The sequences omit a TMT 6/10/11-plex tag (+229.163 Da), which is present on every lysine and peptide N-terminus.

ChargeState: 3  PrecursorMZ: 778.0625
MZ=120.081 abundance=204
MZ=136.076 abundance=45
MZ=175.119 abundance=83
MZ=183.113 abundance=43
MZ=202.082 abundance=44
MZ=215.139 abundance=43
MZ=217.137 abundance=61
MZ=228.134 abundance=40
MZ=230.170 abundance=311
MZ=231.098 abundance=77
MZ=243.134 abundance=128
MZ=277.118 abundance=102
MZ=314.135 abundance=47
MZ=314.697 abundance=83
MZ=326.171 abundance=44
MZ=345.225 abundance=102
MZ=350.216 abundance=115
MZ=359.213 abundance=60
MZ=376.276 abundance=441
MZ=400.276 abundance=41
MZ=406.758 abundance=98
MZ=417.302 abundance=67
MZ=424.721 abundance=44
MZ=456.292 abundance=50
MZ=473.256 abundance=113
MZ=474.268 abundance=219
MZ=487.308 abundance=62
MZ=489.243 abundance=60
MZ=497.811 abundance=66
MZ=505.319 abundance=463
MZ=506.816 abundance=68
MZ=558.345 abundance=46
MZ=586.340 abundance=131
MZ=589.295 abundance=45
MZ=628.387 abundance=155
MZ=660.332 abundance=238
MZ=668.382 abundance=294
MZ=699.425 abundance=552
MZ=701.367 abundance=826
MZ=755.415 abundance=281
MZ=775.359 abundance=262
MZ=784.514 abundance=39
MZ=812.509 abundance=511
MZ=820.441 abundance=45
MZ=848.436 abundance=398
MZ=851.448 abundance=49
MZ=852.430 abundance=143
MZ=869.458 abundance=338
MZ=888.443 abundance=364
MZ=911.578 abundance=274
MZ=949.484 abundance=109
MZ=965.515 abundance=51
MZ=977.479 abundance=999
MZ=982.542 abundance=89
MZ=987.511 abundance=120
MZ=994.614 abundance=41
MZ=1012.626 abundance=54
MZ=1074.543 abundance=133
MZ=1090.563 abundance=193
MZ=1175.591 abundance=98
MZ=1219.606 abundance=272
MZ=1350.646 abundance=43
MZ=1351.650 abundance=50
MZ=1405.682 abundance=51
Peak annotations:
* 376.276 = y1
* 505.319 = y2
* 668.382 = y3
* 755.415 = y4
* 869.458 = y5
* 982.542 = y6
* 359.213 = b1
* 473.256 = b2
* 586.340 = b3
* 701.367 = b4
* 848.436 = b5
* 977.479 = b6
* 1090.563 = b7
* 1219.606 = b8
* 1350.646 = b9
* 487.308 = y2-H2O
* 851.448 = y5-H2O
* 852.430 = y5-NH3
* 965.515 = y6-NH3
* 558.345 = a3
* 820.441 = a5
* 949.484 = a6
* 202.082 = int. NS
* 215.139 = int. EL-CO
* 228.134 = int. NL
* 243.134 = int. EL
* 277.118 = int. FE
* 120.081 = Imm-F
* 136.076 = Imm-Y
* 230.170 = intact tag
* 1351.650 = b9 13C
What it could be:
#1 ENLDFELEMLNSYEK: confident
Modifications: only the fixed ones
Formula: C98[13C]8H164N20[15N]2O34S
Mass error: -2.3 ppm
Intensity explained: 60%
Bonds covered: 14 of 14
From protein: Tripeptidyl-peptidase 2 (TppII, Q9V6K1)
Protein positions: 269-283
Species: Drosophila melanogaster
Precursor neutral mass: 2331.166 Da

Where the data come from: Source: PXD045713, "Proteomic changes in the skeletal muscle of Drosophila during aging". Sample organism: Drosophila melanogaster. Experimental condition: run type: fraction series; strain: w1118; material: thorax (skeletal muscle), male; mixed conditions: age 1 week and 8 weeks; fraction: 11. The proteins were cleaved with trypsin. Fragment spectra were generated by HCD and measured on Orbitrap Fusion.